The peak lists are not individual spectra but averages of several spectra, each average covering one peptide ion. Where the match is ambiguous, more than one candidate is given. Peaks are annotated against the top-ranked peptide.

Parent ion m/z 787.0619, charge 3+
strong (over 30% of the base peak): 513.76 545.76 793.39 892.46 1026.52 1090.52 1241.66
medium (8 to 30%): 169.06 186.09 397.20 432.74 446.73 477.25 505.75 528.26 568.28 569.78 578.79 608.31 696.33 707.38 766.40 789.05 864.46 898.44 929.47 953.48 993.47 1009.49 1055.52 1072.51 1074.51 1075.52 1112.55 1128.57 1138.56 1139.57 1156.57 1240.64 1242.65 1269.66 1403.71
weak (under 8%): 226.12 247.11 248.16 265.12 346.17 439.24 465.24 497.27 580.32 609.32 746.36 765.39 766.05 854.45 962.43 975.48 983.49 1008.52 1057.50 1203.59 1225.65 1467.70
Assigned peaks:
248.16 → y2
993.47 → y8
1090.52 → y9
545.76 → y9(2+)
1203.59 → y10
1467.70 → y12
186.09 → b2
439.24 → b4
568.28 → b5
793.39 → b7
397.20 → b7(2+)
892.46 → b8
446.73 → b8(2+)
1055.52 → b9
528.26 → b9(2+)
1156.57 → b10
578.79 → b10(2+)
1269.66 → b11
929.47 → y8-CH4SO
1026.52 → y9-CH4SO
1072.51 → y9-H2O
513.76 → y9-CH4SO(2+)
1240.64 → y11-CH4SO
1403.71 → y12-CH4SO
169.06 → b2-NH3
1138.56 → b10-H2O
569.78 → b10-H2O(2+)
765.39 → a7
864.46 → a8
1128.57 → a10
1241.66 → a11
226.12 → int. QP
247.11 → int. YT-H2O
265.12 → int. YT
608.31 → int. PREPQ
696.33 → int. PPSREE
707.38 → int. PREPQV
609.32 → int. PREPQ 13C
1139.57 → b10-H2O 13C
1242.65 → a11 13C
Peptide call: GQPREPQVYTLPPSREEM[Oxidation]TK
How sure: 99%
Theoretical neutral mass: 2358.1638 Da
Explained intensity: 82%
Bond coverage: 10 of 19
Stretches of unproven order: G1-Q2, P3-R4, P6-Q7, P13-M18, T19-K20

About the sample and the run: Fragmentation was done with HCD.